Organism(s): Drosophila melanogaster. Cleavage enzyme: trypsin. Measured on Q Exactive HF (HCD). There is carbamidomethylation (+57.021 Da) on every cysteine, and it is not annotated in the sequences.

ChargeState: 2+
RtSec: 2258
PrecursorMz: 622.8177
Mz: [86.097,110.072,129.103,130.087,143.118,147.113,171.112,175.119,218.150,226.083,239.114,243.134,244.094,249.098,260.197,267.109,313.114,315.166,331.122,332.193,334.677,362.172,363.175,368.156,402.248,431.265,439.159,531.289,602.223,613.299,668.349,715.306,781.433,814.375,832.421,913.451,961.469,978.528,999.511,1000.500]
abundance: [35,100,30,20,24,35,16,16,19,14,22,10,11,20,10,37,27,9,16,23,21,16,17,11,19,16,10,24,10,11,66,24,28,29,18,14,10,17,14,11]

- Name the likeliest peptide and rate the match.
  1. HEGDYLVVNAK (99%)

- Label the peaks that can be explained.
  Imm-H = 110.072, b2 = 267.109, Imm-L/I = 86.097, y1 = 147.113, y1-H2O = 129.103, b7 = 814.375, b6 = 715.306, y3 = 332.193, a2 = 239.114, b2-H2O = 249.098, y1-NH3 = 130.087, y2 = 218.150, y9 = 978.528, y4 = 431.265, b8 = 913.451, b4 = 439.159, b5 = 602.223, y3-NH3 = 315.166
Likely co-fragmented peptide: ENSMIHELNR [z=2] - y1 = 175.119, b2 = 244.094, y3 = 402.248, y4 = 531.289, y5 = 668.349, y6 = 781.433, y8 = 999.511